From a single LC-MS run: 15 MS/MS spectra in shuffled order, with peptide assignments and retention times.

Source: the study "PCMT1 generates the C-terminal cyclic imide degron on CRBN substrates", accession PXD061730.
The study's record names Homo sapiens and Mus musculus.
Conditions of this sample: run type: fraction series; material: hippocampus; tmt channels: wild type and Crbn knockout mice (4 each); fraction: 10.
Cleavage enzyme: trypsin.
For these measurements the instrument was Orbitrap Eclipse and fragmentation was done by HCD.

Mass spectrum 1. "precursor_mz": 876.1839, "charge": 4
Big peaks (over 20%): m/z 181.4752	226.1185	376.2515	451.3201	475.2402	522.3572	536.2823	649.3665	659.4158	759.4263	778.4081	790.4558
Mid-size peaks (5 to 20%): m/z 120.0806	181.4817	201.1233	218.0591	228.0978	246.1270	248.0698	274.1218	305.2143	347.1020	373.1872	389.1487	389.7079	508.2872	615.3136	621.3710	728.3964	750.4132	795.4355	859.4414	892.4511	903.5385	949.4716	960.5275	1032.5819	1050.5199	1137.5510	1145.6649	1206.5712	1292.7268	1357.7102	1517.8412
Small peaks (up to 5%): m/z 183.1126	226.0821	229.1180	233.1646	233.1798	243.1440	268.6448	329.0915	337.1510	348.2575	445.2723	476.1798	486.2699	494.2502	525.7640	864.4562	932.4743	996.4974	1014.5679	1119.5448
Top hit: [+304.2071]-AC[+57.0215]IENGTSC[+57.0215]IDIC[+57.0215]GEPQFLELMHAK[+304.2071] (99%)
Annotation: 120.08 is imm F, 201.12 is internal ID-CO, 218.06 is internal C[+57.0215]G, 226.12 is internal PQ, 229.12 is internal ID, 246.13 is internal C[+57.0215]I-CO, 248.07 is internal SC[+57.0215], 274.12 is internal C[+57.0215]I, 305.21 is whole tag, 329.09 is internal C[+57.0215]GE-H2O, 347.10 is internal C[+57.0215]GE, 348.26 is a1, 373.19 is internal PQF, 376.25 is b1, 389.15 is internal C[+57.0215]ID, 451.32 is y1, 476.18 is internal SC[+57.0215]ID, 486.27 is internal PQFL, 508.29 is a2, 522.36 is y2, 536.28 is b2, 615.31 is internal PQFLE, 621.37 is a3, 649.37 is b3, 659.42 is y3, 728.40 is internal PQFLEL, 750.41 is a4, 759.43 is y10^2, 778.41 is b4, 790.46 is y4, 864.46 is a5, 892.45 is b5, 903.54 is y5, 932.47 is y13^2, 949.47 is b6, 1014.57 is y6-H2O, 1032.58 is y6, 1050.52 is b7, 1119.54 is b8-H2O, 1137.55 is b8, 1145.66 is y7, 1292.73 is y8, 1517.84 is y10
Recorded at 154.8 min

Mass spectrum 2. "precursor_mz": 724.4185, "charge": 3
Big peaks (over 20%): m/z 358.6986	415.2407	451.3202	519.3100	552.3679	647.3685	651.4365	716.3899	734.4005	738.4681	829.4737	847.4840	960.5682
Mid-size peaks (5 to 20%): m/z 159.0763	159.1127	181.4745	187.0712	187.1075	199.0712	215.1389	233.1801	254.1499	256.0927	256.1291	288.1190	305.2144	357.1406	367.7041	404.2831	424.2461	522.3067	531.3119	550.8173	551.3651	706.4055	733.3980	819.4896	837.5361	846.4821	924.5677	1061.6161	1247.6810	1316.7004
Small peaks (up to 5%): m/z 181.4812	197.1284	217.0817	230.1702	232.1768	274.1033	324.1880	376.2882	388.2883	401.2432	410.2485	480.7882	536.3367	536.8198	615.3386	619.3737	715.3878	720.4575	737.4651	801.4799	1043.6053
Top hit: [+304.2071]-VDQSILTGESVSVTK[+304.2071] (99%)
Annotation: 159.08 is internal TG, 159.11 is internal SV-CO, 187.07 is internal GE, 187.11 is internal SV, 197.13 is internal LT-H2O, 199.07 is internal ES-H2O, 215.14 is internal LT, 217.08 is internal ES, 256.09 is internal GES-H2O, 274.10 is internal GES, 288.12 is internal TGE, 305.21 is whole tag, 376.29 is a1, 404.28 is b1, 451.32 is y1, 519.31 is b2, 552.37 is y2, 619.37 is a3, 647.37 is b3, 651.44 is y3, 706.41 is a4, 716.39 is b4-H2O, 720.46 is y4-H2O, 734.40 is b4, 738.47 is y4, 819.49 is a5, 829.47 is b5-H2O, 837.54 is y5, 847.48 is b5, 924.57 is y6, 960.57 is b6, 1043.61 is b7-H2O, 1061.62 is b7, 1247.68 is b9, 1316.70 is b10-H2O
Recorded at 114.2 min

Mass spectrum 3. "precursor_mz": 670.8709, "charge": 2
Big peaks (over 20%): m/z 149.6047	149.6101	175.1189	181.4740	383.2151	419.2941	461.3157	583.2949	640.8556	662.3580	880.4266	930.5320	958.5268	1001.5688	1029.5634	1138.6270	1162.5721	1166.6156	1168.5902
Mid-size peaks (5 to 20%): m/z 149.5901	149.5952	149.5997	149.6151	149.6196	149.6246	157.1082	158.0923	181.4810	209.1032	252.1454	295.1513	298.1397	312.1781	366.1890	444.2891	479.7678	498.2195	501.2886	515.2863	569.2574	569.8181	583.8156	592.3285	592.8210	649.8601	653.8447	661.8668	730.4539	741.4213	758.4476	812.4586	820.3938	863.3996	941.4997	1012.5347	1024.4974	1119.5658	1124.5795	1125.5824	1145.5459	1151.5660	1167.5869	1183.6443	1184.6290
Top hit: [+304.2071]-RPAEAEAHR (99%)
Annotation: 157.11 is y1-H2O, 158.09 is y1-NH3, 175.12 is y1, 209.10 is internal AH, 295.15 is y2-NH3, 298.14 is internal PAE, 312.18 is y2, 366.19 is y3-NH3, 383.22 is y3, 461.32 is b1, 479.77 is b6^2, 498.22 is internal PAEAE, 515.29 is b7^2, 569.26 is internal PAEAEA, 583.29 is y5, 583.82 is b8^2, 661.87 is prec-H2O^2, 662.36 is prec-NH3^2, 730.45 is a4, 741.42 is b4-NH3, 758.45 is b4, 812.46 is b5-NH3, 863.40 is y8-NH3, 880.43 is y8, 930.53 is a6, 941.50 is b6-NH3, 958.53 is b6, 1001.57 is a7, 1012.53 is b7-NH3, 1029.56 is b7, 1138.63 is a8, 1166.62 is b8
Recorded at 33.0 min

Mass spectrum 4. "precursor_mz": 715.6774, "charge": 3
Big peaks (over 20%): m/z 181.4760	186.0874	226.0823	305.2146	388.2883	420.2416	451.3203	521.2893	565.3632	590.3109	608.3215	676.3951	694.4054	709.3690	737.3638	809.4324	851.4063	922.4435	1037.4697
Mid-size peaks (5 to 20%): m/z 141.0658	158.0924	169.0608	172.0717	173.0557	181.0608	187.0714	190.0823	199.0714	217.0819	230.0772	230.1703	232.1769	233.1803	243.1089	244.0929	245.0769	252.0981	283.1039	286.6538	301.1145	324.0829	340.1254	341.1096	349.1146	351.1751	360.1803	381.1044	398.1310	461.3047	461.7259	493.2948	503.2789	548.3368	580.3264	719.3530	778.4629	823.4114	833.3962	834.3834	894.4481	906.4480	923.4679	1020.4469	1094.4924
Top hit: [+304.2071]-DTSENADGQNDENK[+304.2071] (99%)
Annotation: 158.09 is internal NA-CO, 173.06 is internal DG, 186.09 is internal NA, 187.07 is internal AD, 199.07 is internal SE-H2O, 217.08 is internal SE, 226.08 is internal EN-H2O, 230.08 is internal ND, 243.11 is internal QN, 244.09 is internal EN, 245.08 is internal DE, 301.11 is internal NAD, 305.21 is whole tag, 420.24 is b1, 451.32 is y1, 493.29 is a2, 503.28 is b2-H2O, 521.29 is b2, 548.34 is y2-NH3, 565.36 is y2, 580.33 is a3, 590.31 is b3-H2O, 608.32 is b3, 676.40 is y3-H2O, 694.41 is y3, 709.37 is a4, 719.35 is b4-H2O, 737.36 is b4, 809.43 is y4, 823.41 is a5, 833.40 is b5-H2O, 834.38 is b5-NH3, 851.41 is b5, 894.45 is a6, 906.45 is y5-NH3, 922.44 is b6, 923.47 is y5, 1020.45 is b7-NH3, 1037.47 is b7, 1094.49 is b8
Recorded at 52.8 min

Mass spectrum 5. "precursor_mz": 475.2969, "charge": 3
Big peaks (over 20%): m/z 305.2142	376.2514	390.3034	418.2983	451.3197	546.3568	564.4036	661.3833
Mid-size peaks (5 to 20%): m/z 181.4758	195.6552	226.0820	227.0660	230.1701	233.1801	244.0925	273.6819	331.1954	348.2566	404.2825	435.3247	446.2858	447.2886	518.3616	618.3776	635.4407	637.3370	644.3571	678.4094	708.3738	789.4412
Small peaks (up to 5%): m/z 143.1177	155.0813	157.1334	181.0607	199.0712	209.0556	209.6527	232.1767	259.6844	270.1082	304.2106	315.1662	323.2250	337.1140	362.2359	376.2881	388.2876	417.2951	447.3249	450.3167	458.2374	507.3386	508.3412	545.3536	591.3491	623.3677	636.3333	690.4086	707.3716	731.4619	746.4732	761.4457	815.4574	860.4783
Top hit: [+304.2071]-LQDQALK[+304.2071] (99%)
Annotation: 244.09 is internal QD, 305.21 is whole tag, 390.30 is a1, 418.30 is b1, 451.32 is y1, 518.36 is a2, 546.36 is b2, 564.40 is y2, 635.44 is y3, 644.36 is b3-NH3, 661.38 is b3, 746.47 is y4-NH3, 761.45 is a4, 789.44 is b4, 860.48 is b5
Recorded at 88.3 min

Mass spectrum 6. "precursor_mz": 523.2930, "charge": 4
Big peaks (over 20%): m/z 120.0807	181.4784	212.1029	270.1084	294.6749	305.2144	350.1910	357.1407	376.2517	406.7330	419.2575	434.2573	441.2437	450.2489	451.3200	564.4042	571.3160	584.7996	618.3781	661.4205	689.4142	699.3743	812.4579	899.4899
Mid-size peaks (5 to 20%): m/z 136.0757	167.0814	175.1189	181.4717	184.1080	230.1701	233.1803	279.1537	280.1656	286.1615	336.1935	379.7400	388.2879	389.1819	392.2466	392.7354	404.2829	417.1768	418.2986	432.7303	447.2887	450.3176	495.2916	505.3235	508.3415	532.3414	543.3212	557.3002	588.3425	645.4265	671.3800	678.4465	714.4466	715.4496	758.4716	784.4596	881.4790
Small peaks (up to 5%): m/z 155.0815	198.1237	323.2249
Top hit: [+304.2071]-EHQISPGDFPNLK[+304.2071] (99%)
Annotation: 120.08 is imm F, 155.08 is internal PG, 184.11 is internal PN-CO, 212.10 is internal PN, 270.11 is internal PGD, 286.16 is b2^2, 305.21 is whole tag, 350.19 is b3^2, 357.14 is internal SPGD, 379.74 is y4-NH3^2, 406.73 is b4^2, 417.18 is internal PGDF, 434.26 is b1, 441.24 is b5-H2O^2, 450.25 is b5^2, 451.32 is y1, 543.32 is a2, 564.40 is y2, 571.32 is b2, 584.80 is b8^2, 661.42 is y3-NH3, 671.38 is a3, 678.45 is y3, 699.37 is b3, 758.47 is y4-NH3, 784.46 is a4, 812.46 is b4, 881.48 is b5-H2O, 899.49 is b5
Recorded at 112.1 min

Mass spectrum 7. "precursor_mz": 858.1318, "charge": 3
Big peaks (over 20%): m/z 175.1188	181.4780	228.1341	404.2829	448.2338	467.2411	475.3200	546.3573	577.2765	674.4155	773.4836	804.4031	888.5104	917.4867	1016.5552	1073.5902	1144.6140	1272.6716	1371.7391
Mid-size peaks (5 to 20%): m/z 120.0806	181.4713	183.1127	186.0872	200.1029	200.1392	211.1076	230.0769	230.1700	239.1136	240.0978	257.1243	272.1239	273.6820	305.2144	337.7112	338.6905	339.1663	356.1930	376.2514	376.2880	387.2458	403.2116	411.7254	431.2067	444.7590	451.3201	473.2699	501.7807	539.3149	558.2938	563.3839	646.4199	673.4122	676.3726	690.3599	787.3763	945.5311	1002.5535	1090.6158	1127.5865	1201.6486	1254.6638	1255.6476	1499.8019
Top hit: [+304.2071]-VAAQVDGGAQVQQVLNIEC[+57.0215]LR (99%)
Annotation: 175.12 is y1, 186.09 is internal GGA, 200.10 is internal AQ, 200.14 is internal QV-CO, 228.13 is internal QV, 230.08 is internal DGG, 257.12 is internal QQ, 272.12 is internal VDG, 305.21 is whole tag, 356.19 is internal QVQ, 376.29 is a1, 404.28 is b1, 431.21 is y3-NH3, 448.23 is y3, 475.32 is b2, 546.36 is b3, 577.28 is y4, 646.42 is a4, 674.42 is b4, 690.36 is y5, 773.48 is b5, 787.38 is y6-NH3, 804.40 is y6, 888.51 is b6, 917.49 is y7, 945.53 is b7, 1002.55 is b8, 1016.56 is y8, 1073.59 is b9, 1127.59 is y9-NH3, 1144.61 is y9, 1201.65 is b10, 1254.66 is y10-H2O, 1255.65 is y10-NH3, 1272.67 is y10, 1371.74 is y11, 1499.80 is y12
Recorded at 133.6 min

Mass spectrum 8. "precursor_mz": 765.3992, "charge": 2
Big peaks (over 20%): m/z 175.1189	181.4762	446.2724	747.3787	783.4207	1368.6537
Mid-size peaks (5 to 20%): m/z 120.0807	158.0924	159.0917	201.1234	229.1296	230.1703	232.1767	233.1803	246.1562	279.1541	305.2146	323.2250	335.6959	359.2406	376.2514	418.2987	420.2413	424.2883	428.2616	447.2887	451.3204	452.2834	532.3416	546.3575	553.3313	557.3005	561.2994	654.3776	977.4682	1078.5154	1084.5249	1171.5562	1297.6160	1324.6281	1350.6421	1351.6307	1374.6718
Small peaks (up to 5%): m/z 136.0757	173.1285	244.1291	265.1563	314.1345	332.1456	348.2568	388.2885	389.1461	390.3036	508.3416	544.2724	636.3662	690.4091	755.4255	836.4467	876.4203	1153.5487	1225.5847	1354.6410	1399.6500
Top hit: [+304.2071]-FTTEWDSLAR (99%)
Annotation: 120.08 is imm F, 158.09 is y1-NH3, 159.09 is imm W, 173.13 is internal SL-CO, 175.12 is y1, 201.12 is internal SL, 229.13 is y2-NH3, 246.16 is y2, 305.21 is whole tag, 314.13 is internal TTE-H2O, 332.15 is internal TTE, 359.24 is y3, 389.15 is internal WDS, 424.29 is a1, 428.26 is y4-H2O, 446.27 is y4, 452.28 is b1, 544.27 is y5-NH3, 553.33 is b2, 561.30 is y5, 636.37 is b3-H2O, 654.38 is b3, 747.38 is y6, 755.43 is a4, 783.42 is b4, 876.42 is y7, 977.47 is y8, 1078.52 is y9, 1084.52 is b6, 1153.55 is b7-H2O, 1171.56 is b7
Recorded at 120.5 min

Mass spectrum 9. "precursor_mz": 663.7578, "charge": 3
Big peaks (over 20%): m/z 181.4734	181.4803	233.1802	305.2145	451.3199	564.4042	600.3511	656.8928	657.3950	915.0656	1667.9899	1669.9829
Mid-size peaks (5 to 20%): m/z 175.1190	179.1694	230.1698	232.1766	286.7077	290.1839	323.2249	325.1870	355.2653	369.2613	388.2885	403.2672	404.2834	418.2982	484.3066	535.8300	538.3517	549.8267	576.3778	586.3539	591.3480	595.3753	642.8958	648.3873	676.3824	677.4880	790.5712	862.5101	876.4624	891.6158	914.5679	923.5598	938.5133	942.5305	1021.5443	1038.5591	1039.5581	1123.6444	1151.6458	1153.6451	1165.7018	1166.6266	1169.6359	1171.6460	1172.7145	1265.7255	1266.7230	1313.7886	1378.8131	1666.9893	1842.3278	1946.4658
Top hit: [+304.2071]-K[+304.2071]ETMTLILK[+304.2071] (99%)
Annotation: 305.21 is whole tag, 369.26 is b1^2, 451.32 is y1, 484.31 is b3^2, 549.83 is b4^2, 564.40 is y2, 591.35 is b5-H2O^2, 600.35 is b5^2, 656.89 is b6^2, 657.40 is b6^2+i, 677.49 is y3, 790.57 is y4, 891.62 is y5
Recorded at 133.7 min

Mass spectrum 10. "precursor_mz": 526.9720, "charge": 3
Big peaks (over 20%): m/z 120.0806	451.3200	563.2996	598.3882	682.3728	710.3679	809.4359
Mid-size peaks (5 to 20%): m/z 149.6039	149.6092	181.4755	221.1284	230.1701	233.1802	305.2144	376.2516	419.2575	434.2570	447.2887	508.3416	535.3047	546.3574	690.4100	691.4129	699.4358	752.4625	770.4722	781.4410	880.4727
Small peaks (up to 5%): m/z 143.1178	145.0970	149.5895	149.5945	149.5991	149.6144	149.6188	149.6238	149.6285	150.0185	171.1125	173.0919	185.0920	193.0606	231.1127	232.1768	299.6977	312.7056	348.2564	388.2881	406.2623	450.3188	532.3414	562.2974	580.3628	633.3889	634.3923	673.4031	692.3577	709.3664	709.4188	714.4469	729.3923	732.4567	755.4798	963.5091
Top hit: [+304.2071]-EEFVATFK[+304.2071] (99%)
Annotation: 120.08 is imm F, 143.12 is internal VA-CO, 145.10 is internal AT-CO, 171.11 is internal VA, 173.09 is internal AT, 299.70 is y2^2, 305.21 is whole tag, 406.26 is a1, 434.26 is b1, 451.32 is y1, 535.30 is a2, 563.30 is b2, 598.39 is y2, 682.37 is a3, 692.36 is b3-H2O, 699.44 is y3, 710.37 is b3, 752.46 is y4-H2O, 770.47 is y4, 781.44 is a4, 809.44 is b4, 880.47 is b5, 963.51 is b6-H2O
Recorded at 116.3 min

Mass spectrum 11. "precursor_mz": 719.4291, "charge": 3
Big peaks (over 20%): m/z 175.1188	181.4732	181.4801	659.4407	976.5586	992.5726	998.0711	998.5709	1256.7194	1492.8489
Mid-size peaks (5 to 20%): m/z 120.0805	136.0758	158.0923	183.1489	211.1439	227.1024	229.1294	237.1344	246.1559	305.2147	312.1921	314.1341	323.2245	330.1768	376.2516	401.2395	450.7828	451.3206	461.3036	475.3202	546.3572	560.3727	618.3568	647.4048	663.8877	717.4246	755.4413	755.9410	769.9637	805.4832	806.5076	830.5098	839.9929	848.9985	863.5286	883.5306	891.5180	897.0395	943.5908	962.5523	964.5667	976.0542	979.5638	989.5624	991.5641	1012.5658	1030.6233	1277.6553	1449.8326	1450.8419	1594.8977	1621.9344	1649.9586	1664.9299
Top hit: [+304.2071]-AVATPRPESIIVASITAR (99%)
Annotation: 158.09 is y1-NH3, 175.12 is y1, 227.10 is internal PE, 229.13 is y2-NH3, 246.16 is y2, 305.21 is whole tag, 314.13 is internal PES, 330.18 is y3-NH3, 376.25 is b1, 450.78 is b6^2, 475.32 is b2, 546.36 is b3, 618.36 is y6, 647.40 is b4, 663.89 is b10^2, 717.42 is y7, 755.44 is y14^2, 755.94 is y14^2+i, 769.96 is b12^2, 805.48 is b13^2, 830.51 is y8, 839.99 is b14-H2O^2, 849.00 is b14^2, 883.53 is b6-NH3, 943.59 is y9, 1030.62 is y10, 1256.72 is y12, 1492.85 is y14-NH3, 1664.93 is y16-NH3
Recorded at 128.9 min

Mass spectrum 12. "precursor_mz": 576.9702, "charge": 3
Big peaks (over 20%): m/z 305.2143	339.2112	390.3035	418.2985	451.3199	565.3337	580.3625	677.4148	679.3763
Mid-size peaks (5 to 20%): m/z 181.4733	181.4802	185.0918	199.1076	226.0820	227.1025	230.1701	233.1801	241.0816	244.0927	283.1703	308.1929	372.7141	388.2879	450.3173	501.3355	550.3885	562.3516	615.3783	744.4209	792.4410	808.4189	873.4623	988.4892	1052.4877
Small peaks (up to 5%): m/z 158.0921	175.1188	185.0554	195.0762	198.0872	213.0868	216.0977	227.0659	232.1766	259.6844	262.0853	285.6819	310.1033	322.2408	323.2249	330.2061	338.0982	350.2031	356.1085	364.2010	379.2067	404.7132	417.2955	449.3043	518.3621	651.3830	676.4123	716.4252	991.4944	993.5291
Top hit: [+304.2071]-IM[+15.9949]NEEDPEK[+304.2071] (99%)
Annotation: 185.09 is internal DP-CO, 199.11 is internal PE-CO, 213.09 is internal DP, 216.10 is internal NE-CO, 226.08 is internal NE-H2O, 227.10 is internal PE, 244.09 is internal NE, 262.09 is internal M[+15.9949]N, 305.21 is whole tag, 330.21 is y3-H2O^2, 339.21 is y3^2, 390.30 is a1, 418.30 is b1, 451.32 is y1, 501.34 is b2-CH4SO, 562.35 is y2-H2O, 565.33 is b2, 580.36 is y2, 615.38 is b3-CH4SO, 651.38 is a3, 677.41 is y3, 679.38 is b3, 744.42 is b4-CH4SO, 792.44 is y4, 808.42 is b4, 873.46 is b5-CH4SO, 988.49 is b6-CH4SO, 1052.49 is b6
Recorded at 75.3 min

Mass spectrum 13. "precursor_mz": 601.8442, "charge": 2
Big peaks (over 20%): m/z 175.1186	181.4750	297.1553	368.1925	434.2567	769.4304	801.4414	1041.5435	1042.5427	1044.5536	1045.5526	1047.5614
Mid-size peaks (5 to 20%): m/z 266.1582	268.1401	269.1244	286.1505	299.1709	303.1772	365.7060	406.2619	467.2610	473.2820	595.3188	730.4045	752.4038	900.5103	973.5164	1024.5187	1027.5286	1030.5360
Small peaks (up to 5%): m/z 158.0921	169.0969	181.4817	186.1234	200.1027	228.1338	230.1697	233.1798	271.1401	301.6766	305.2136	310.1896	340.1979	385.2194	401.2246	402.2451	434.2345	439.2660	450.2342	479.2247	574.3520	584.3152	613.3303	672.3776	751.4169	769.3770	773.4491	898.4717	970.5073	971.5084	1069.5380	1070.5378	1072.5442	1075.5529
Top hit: [+304.2071]-EPAQAVQR (99%)
Annotation: 158.09 is y1-NH3, 175.12 is y1, 271.14 is internal AQA, 286.15 is y2-NH3, 297.16 is internal PAQ, 299.17 is internal QAV, 303.18 is y2, 305.21 is whole tag, 368.19 is internal PAQA, 385.22 is y7^2, 402.25 is y3, 406.26 is a1, 434.26 is b1, 467.26 is internal PAQAV, 473.28 is y4, 574.35 is a3, 584.32 is y5-NH3, 595.32 is internal PAQAVQ, 672.38 is y6, 730.40 is b4, 752.40 is y7-NH3, 769.43 is y7, 773.45 is a5, 801.44 is b5, 900.51 is b6
Recorded at 49.9 min

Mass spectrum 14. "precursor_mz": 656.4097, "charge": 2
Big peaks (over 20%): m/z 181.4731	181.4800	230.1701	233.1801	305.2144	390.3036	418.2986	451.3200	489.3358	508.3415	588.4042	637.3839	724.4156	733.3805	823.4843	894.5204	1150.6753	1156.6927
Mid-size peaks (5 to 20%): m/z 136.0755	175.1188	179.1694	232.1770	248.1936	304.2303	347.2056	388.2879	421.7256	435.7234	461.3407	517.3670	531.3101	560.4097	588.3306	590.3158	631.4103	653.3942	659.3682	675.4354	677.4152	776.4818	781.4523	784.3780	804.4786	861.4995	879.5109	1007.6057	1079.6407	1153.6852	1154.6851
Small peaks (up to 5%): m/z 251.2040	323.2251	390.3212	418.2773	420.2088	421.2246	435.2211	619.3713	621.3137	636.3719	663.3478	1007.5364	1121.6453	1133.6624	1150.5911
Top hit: [+304.2071]-LAVSEGK[+304.2071] (99%)
Annotation: 305.21 is whole tag, 390.30 is a1, 418.30 is b1, 451.32 is y1, 461.34 is a2, 489.34 is b2, 508.34 is y2, 560.41 is a3, 588.40 is b3, 619.37 is y3-H2O, 637.38 is y3, 675.44 is b4, 724.42 is y4, 776.48 is a5, 804.48 is b5, 823.48 is y5, 861.50 is b6, 894.52 is y6
Recorded at 82.6 min

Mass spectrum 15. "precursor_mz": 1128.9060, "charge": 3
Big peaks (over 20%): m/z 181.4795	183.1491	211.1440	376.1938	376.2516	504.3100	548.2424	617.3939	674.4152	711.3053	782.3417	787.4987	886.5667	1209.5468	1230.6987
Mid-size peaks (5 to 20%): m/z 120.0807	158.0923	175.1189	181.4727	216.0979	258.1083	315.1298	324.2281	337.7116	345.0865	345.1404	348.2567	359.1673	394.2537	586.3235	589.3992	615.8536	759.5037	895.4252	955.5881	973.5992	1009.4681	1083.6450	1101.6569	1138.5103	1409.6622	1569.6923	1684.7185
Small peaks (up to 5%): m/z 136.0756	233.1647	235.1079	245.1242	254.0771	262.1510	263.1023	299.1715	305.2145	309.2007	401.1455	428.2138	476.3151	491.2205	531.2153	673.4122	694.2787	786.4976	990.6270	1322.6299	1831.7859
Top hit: [+304.2071]-AQLGIVSQEPILFDC[+57.0215]SIAENIAYGDNSR (99%)
Annotation: 120.08 is imm F, 136.08 is imm Y, 158.09 is y1-NH3, 175.12 is y1, 183.15 is internal PI-CO, 211.14 is internal PI, 216.10 is internal SQ, 235.11 is internal AY, 245.12 is y2-NH3, 258.11 is internal QE, 262.15 is y2, 263.10 is internal FD, 299.17 is internal QLG, 305.21 is whole tag, 315.13 is internal AEN, 324.23 is internal PIL, 345.14 is internal SQE, 348.26 is a1, 359.17 is y3-NH3, 376.19 is y3, 376.25 is b1, 428.21 is internal IAEN, 476.32 is a2, 491.22 is y4, 504.31 is b2, 531.22 is y5-NH3, 548.24 is y5, 586.32 is internal PILFD, 589.40 is a3, 617.39 is b3, 674.42 is b4, 694.28 is y6-NH3, 711.31 is y6, 759.50 is a5, 782.34 is y7, 787.50 is b5, 886.57 is b6, 895.43 is y8, 955.59 is b7-H2O, 973.60 is b7, 1009.47 is y9, 1083.65 is b8-H2O, 1101.66 is b8, 1138.51 is y10, 1209.55 is y11, 1230.70 is b9, 1322.63 is y12, 1409.66 is y13, 1569.69 is y14, 1684.72 is y15, 1831.79 is y16
Recorded at 156.1 min